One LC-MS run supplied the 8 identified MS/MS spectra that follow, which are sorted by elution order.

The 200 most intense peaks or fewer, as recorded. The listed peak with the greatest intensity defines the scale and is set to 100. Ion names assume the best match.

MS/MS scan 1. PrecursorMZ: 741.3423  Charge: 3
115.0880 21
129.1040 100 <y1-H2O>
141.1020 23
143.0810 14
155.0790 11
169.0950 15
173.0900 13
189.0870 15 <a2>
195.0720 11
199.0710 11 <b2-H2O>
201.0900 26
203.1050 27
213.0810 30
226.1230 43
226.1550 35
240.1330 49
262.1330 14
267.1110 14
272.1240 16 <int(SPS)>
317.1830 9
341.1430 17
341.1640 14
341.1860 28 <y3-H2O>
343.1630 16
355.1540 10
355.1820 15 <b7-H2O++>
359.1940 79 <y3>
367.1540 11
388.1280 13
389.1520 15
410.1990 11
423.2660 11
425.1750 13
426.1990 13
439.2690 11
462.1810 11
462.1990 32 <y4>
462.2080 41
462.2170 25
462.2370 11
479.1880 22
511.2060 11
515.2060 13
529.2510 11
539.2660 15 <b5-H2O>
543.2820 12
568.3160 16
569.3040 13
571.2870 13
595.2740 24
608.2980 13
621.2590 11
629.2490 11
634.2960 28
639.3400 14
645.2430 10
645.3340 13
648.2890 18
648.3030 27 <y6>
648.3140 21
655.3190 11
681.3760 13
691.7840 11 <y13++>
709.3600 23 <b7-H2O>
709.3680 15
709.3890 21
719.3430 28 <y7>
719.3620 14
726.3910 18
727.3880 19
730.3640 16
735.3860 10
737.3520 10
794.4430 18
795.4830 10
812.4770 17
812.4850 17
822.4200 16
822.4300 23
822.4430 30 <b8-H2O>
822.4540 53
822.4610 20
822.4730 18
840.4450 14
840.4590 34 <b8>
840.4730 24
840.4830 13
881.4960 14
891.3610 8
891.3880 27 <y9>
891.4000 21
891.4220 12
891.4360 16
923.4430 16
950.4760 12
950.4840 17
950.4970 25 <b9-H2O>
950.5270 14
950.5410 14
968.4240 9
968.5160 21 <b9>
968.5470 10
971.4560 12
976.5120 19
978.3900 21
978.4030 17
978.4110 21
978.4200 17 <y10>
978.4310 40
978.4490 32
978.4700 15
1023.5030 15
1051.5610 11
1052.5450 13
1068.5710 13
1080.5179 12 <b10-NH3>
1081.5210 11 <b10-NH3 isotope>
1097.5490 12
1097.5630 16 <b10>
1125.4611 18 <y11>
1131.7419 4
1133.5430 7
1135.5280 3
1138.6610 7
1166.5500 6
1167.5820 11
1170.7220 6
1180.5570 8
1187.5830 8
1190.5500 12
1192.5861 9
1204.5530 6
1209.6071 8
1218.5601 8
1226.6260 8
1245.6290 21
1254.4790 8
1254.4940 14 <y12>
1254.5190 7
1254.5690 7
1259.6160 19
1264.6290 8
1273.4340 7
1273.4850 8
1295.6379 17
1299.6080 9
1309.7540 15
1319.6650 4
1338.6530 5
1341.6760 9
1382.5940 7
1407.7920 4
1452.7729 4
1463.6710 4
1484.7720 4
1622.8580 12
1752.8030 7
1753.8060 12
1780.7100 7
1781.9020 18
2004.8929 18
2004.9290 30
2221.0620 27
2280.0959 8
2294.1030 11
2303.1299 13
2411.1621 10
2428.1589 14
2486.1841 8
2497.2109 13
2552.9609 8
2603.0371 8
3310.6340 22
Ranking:
1. ESPSRGLIQEM(+15.99)SGDASVCPDK, probability 0.90
Mass error: +2.7 ppm; Explained intensity: 22%; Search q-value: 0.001; Protein match: Semaphorin-4D (SEMA4D, Q92854)

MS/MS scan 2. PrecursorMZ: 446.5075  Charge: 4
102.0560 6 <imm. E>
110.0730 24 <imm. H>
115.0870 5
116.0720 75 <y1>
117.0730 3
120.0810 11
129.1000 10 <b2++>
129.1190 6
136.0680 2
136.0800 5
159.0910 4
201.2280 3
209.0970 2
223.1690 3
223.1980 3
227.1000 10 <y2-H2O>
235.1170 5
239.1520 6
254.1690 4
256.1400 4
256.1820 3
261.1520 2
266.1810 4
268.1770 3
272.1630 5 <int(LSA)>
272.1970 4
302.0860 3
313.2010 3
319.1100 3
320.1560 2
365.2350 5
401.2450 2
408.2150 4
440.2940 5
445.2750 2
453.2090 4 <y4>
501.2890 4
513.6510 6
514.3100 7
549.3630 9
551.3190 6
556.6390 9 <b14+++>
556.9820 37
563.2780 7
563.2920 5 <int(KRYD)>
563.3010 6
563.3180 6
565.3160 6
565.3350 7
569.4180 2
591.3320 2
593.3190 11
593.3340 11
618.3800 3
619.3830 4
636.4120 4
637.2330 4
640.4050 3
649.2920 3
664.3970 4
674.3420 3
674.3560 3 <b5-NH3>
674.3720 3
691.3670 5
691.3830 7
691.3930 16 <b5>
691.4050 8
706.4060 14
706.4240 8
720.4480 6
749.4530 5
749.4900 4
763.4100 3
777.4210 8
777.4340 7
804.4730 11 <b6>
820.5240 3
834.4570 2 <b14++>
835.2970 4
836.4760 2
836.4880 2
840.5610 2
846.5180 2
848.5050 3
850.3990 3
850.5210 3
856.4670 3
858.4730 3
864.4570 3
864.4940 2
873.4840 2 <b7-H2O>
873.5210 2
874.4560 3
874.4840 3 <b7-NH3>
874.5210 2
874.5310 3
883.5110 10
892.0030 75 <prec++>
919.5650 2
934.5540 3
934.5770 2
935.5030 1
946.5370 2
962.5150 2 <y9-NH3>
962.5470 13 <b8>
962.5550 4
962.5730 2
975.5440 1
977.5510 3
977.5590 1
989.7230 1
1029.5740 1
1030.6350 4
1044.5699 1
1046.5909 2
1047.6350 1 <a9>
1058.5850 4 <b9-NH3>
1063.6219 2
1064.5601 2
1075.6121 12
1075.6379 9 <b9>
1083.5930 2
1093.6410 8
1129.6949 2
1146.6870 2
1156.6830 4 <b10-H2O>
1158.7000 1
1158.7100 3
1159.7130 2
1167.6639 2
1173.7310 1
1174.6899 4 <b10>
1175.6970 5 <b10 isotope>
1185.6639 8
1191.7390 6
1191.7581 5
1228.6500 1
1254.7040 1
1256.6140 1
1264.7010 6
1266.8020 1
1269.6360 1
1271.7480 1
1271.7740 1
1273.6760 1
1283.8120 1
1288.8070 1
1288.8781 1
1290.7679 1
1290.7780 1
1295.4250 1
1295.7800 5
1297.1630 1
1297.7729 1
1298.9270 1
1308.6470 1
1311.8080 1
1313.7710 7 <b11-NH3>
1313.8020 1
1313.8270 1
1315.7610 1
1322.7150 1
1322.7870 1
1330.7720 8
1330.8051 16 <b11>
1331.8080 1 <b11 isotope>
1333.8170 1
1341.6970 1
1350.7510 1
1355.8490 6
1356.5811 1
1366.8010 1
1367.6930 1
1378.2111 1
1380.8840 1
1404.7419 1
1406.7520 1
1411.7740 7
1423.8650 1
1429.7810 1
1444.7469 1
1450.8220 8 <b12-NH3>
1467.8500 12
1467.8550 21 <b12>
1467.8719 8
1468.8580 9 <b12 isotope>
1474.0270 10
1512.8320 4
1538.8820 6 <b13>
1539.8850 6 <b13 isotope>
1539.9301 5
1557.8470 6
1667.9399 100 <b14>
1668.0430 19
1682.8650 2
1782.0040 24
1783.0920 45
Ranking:
1. KKRYDLSALVRHAEP, probability 0.99
Mass error: +6.1 ppm; Explained intensity: 41%; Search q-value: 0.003; Protein match: Cation-independent mannose-6-phosphate receptor (IGF2R, P11717)

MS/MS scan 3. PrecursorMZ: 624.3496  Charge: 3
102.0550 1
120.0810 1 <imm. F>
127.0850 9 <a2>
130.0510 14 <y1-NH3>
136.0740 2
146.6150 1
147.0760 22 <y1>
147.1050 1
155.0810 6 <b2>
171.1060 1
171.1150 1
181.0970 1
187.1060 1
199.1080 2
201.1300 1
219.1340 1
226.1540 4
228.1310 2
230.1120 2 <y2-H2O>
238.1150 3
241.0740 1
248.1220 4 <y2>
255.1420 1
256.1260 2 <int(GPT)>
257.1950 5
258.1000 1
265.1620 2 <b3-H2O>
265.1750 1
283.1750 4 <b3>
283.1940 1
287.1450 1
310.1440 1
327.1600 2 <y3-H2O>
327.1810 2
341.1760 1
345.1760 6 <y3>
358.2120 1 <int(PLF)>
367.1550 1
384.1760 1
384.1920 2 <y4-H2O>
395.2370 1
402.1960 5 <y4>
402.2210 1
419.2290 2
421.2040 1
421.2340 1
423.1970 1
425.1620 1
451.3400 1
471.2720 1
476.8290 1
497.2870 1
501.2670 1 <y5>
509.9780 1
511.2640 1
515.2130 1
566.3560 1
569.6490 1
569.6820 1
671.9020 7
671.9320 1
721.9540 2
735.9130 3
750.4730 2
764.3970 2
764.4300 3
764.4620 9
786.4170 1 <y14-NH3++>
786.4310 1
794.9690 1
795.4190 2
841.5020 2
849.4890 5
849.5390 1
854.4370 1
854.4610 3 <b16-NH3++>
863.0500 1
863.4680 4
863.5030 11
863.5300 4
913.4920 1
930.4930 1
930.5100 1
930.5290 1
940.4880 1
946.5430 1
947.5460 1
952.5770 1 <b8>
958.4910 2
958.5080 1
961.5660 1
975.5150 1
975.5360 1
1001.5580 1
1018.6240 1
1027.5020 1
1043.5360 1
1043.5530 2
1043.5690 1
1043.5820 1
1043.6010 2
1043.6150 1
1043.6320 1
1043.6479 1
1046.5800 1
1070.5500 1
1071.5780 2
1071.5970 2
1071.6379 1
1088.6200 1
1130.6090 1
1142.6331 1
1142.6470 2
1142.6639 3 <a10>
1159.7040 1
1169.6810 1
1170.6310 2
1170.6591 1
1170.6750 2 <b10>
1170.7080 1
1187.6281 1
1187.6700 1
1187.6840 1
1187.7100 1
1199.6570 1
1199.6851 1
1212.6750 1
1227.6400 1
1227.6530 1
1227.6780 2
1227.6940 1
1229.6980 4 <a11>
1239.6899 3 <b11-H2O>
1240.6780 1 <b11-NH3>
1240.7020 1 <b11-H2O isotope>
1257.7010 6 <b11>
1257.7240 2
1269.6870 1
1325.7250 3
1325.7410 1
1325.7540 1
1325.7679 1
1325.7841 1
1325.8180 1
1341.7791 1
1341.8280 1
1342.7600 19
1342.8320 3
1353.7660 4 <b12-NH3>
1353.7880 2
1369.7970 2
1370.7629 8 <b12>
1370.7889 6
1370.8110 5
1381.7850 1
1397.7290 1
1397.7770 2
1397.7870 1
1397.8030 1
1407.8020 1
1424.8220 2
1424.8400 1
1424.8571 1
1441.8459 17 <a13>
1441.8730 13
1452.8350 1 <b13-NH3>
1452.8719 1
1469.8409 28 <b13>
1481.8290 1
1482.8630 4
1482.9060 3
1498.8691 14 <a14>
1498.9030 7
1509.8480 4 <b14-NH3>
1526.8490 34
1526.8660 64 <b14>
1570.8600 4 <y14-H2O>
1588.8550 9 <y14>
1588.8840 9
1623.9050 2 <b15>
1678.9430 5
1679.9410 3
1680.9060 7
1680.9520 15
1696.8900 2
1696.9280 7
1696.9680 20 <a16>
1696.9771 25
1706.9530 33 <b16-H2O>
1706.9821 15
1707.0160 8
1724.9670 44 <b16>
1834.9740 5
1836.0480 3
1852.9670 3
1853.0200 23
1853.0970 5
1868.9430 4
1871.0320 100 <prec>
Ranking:
1. GPKPLFRRMSSLVGPTQ, probability 0.99
Mass error: +1.2 ppm; Explained intensity: 52%; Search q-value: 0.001; Protein match: B-lymphocyte antigen CD20 (MS4A1, P11836)

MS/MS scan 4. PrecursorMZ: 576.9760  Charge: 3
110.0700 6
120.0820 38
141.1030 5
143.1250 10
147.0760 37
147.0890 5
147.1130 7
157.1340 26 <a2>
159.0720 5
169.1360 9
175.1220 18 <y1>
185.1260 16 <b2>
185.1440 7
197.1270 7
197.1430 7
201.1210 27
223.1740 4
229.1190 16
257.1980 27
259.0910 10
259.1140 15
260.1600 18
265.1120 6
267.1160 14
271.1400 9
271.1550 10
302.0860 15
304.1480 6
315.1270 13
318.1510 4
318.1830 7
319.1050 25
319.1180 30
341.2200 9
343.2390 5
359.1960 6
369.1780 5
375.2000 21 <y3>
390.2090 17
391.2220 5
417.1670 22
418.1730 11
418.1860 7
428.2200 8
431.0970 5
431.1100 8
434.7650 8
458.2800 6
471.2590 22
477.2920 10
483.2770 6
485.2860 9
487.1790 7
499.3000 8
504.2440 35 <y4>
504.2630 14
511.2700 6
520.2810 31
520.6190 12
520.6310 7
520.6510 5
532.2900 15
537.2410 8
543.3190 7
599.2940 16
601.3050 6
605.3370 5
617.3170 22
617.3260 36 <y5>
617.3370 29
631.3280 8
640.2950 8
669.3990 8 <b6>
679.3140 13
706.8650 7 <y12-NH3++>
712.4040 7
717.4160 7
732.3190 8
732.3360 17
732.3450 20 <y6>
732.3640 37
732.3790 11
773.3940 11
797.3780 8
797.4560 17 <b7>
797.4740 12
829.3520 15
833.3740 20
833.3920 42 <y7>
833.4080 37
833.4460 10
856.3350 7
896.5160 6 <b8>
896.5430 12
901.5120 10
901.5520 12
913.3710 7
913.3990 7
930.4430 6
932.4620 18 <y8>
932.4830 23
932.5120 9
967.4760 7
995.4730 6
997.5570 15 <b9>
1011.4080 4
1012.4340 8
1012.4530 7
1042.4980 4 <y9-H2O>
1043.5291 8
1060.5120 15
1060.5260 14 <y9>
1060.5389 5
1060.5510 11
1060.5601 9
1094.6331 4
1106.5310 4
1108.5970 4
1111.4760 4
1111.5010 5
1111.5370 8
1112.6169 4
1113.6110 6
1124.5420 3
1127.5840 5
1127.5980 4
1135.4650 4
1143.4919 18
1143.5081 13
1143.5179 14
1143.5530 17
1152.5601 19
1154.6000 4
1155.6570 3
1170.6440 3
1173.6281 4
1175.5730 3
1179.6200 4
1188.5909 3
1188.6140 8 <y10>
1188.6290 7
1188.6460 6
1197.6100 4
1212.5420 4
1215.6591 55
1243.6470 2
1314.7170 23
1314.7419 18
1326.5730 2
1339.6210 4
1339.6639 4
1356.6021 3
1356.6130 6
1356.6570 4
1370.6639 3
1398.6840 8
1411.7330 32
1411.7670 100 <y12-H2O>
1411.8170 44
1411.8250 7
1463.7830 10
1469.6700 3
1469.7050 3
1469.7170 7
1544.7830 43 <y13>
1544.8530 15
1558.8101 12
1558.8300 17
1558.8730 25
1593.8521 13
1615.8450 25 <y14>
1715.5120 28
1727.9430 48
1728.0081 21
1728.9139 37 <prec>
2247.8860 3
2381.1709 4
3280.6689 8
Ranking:
1. LADLQKQVTDLEAER, probability 0.99
Mass error: +0.5 ppm; Explained intensity: 22%; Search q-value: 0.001; Protein match: TNFAIP3-interacting protein 1 (TNIP1, Q15025)

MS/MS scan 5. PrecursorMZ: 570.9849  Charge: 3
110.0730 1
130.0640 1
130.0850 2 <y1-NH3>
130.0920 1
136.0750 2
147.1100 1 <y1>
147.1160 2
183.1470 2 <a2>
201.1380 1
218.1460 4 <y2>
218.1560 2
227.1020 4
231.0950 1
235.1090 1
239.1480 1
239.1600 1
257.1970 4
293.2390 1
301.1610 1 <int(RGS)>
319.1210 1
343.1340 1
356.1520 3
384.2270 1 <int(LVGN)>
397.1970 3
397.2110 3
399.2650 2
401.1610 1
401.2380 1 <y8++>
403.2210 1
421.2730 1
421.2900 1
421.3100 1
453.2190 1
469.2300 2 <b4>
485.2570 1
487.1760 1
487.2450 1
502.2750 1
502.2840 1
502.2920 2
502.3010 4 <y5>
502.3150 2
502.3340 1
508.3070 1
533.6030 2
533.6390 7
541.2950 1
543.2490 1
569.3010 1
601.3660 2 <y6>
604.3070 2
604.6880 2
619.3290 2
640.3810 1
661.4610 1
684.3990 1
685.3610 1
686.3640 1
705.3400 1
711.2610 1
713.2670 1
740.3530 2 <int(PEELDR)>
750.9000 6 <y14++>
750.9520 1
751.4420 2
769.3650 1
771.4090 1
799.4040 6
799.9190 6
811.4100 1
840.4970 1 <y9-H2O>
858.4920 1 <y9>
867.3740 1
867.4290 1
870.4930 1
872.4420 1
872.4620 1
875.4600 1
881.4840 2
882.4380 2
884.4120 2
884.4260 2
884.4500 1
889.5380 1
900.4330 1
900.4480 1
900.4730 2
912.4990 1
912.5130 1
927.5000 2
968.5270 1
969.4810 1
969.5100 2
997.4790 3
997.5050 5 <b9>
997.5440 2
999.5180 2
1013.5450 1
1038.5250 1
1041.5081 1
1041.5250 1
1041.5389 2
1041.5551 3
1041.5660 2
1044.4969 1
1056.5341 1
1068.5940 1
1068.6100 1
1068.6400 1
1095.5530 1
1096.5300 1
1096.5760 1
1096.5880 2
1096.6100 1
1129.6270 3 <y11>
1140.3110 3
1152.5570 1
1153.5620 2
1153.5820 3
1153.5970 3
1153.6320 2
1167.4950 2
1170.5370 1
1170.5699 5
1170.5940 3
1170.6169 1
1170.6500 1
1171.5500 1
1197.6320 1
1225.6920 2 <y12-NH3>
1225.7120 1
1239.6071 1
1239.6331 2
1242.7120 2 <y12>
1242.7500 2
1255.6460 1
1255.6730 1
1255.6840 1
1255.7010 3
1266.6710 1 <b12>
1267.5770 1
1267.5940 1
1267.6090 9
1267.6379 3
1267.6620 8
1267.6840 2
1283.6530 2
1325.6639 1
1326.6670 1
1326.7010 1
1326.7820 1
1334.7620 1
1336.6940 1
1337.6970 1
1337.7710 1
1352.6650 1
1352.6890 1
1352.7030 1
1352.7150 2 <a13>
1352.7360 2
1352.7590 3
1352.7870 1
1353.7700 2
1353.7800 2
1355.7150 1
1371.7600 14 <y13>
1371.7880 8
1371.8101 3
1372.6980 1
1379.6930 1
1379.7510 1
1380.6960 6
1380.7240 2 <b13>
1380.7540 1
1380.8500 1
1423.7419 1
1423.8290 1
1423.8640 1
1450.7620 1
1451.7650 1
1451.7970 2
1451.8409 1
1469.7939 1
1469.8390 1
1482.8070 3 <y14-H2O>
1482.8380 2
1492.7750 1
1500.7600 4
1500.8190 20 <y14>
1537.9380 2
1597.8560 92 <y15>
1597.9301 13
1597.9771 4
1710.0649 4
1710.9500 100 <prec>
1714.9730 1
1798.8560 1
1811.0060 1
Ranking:
1. IPEELDRGSLVGNLAK, probability 0.99
Mass error: +1.0 ppm; Explained intensity: 48%; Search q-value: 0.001; Protein match: Protocadherin gamma-B3 (PCDHGB3, Q9Y5G1)

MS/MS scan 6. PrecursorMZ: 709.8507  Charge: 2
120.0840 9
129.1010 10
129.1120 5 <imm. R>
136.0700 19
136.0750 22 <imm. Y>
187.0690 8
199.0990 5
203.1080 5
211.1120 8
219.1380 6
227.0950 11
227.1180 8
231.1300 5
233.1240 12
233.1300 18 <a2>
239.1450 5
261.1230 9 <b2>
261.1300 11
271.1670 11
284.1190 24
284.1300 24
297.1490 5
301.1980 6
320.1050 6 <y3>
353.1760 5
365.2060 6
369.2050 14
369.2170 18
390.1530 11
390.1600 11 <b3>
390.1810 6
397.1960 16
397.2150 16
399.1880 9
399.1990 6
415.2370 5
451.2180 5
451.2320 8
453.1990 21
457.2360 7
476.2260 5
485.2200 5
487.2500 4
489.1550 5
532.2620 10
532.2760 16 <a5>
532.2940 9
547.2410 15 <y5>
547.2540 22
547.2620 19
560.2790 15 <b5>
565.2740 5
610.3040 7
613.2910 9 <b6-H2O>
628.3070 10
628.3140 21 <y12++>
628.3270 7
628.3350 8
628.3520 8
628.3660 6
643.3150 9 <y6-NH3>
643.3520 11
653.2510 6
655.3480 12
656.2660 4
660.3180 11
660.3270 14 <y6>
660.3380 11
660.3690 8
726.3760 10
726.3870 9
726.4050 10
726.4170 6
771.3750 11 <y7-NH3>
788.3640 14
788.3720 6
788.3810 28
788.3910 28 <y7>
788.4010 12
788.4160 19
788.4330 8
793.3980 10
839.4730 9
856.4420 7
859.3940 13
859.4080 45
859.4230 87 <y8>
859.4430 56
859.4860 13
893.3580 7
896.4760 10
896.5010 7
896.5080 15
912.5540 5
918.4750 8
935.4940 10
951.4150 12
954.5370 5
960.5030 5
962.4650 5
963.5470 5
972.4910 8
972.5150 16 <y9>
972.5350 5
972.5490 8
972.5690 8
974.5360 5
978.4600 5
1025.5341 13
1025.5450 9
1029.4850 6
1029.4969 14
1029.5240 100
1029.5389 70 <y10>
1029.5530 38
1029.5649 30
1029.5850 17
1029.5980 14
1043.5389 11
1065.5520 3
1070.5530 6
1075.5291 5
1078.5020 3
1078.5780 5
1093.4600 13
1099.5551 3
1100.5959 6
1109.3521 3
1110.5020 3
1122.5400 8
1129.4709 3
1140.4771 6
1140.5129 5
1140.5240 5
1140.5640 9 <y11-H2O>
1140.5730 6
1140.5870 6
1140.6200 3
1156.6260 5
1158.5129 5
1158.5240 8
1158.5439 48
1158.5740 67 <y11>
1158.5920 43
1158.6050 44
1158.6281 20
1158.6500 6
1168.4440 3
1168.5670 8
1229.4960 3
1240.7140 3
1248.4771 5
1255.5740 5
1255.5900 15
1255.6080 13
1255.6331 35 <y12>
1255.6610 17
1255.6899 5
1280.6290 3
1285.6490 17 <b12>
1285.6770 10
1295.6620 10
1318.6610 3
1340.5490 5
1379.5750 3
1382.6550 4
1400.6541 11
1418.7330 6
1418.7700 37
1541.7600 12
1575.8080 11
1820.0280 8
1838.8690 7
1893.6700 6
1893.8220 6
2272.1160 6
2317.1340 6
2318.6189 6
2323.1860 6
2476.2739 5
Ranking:
1. YPEGLAQLARADD, probability 0.99
Mass error: +2.2 ppm; Explained intensity: 23%; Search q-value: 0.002; Protein match: V-type proton ATPase subunit d 1 (ATP6V0D1, P61421)

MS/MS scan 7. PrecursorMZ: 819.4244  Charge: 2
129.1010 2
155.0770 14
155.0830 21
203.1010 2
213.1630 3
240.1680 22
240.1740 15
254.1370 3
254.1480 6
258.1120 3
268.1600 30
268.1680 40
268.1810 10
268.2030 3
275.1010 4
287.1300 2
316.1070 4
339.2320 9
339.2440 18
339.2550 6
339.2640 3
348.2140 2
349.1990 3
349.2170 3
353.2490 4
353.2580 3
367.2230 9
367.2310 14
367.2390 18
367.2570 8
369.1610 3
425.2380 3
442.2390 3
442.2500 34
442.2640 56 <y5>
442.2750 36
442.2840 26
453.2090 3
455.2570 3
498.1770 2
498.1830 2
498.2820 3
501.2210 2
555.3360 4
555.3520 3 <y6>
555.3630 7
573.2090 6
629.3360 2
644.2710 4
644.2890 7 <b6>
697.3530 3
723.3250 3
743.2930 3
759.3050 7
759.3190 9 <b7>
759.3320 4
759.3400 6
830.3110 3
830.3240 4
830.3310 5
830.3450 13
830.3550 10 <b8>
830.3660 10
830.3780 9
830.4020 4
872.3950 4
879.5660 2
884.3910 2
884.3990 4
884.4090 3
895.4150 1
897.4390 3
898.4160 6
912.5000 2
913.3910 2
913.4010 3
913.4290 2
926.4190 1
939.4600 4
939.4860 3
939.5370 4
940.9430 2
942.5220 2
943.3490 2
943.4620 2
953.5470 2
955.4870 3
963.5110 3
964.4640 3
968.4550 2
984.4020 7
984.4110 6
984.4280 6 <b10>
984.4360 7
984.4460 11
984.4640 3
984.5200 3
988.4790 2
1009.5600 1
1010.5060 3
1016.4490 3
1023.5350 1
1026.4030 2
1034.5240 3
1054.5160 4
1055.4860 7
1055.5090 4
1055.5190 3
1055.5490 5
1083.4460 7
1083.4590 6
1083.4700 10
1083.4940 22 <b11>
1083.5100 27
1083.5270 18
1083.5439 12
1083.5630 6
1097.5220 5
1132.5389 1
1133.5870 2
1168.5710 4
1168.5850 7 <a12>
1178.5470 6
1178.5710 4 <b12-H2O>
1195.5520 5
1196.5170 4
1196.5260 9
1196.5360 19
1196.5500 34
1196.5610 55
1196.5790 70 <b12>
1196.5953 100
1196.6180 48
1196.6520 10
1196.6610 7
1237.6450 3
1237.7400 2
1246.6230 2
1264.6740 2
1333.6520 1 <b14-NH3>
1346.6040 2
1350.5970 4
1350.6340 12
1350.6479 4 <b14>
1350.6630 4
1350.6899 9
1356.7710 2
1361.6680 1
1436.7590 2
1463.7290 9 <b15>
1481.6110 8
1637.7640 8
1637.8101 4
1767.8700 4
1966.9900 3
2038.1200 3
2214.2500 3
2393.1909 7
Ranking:
1. KEGEEADAPGVIPGIVG, probability 0.99
Mass error: +2.1 ppm; Explained intensity: 16%; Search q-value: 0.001; Protein match: CD99 antigen (CD99, P14209)

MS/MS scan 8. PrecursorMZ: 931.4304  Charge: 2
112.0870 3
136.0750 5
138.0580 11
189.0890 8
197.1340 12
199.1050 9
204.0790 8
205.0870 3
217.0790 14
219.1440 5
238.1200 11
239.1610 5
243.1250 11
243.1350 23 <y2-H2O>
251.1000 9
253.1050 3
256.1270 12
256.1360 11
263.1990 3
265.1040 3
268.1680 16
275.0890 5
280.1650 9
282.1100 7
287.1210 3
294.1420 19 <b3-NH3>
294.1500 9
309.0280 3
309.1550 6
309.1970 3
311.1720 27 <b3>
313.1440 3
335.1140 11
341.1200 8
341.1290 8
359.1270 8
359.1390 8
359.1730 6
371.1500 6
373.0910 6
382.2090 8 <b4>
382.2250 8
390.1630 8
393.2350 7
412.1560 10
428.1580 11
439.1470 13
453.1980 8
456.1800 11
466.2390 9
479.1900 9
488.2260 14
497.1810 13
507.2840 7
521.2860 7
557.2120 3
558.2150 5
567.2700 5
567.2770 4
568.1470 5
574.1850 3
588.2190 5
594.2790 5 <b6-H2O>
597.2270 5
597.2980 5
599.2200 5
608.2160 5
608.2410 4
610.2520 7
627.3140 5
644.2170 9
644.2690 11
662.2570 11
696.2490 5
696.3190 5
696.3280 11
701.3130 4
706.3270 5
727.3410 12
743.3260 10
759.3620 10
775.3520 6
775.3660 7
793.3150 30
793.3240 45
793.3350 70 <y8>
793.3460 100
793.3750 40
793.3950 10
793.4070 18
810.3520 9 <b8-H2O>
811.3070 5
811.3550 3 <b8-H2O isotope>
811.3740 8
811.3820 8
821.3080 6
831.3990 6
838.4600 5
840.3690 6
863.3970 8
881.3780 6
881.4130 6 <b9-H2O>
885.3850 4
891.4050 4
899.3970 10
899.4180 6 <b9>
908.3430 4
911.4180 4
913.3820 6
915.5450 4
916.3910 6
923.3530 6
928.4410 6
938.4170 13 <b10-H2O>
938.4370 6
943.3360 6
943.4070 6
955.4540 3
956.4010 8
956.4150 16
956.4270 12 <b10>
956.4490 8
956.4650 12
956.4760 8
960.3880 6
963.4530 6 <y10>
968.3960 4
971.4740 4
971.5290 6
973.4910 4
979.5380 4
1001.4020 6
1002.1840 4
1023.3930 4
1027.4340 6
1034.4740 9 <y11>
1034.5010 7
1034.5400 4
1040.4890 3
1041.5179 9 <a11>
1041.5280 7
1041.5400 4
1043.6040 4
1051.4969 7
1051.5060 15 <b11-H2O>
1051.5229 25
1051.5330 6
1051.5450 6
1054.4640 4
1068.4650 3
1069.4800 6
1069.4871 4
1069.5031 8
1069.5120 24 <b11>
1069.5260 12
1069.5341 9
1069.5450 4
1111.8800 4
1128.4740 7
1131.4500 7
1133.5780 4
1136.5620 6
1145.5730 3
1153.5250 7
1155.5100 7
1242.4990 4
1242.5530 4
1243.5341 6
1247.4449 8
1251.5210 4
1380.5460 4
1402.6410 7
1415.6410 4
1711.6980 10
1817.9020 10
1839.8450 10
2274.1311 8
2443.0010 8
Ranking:
1. NPVATEDTAGLPGTCSSEL, probability 0.90
Mass error: +2.8 ppm; Explained intensity: 17%; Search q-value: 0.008; Protein match: Protein Niban 1 (NIBAN1, Q9BZQ8)

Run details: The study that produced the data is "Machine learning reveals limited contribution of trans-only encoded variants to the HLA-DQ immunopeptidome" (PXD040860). The sample analysed here came from Homo sapiens. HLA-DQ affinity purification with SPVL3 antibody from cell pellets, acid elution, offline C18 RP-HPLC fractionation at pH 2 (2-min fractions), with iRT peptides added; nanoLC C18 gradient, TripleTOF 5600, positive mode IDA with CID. The sample: run type: fraction series; strain: IHW09090; material: HLA-homozygous B lymphoblastoid cells; medium: RPMI with 15% fetal bovine serum and sodium pyruvate; extract: HLA-DQ-bound peptides (SPVL3 antibody affinity eluate); fraction: RP-HPLC fraction 21. There was no protease digestion in this experiment. Acquisition was done on TripleTOF 5600.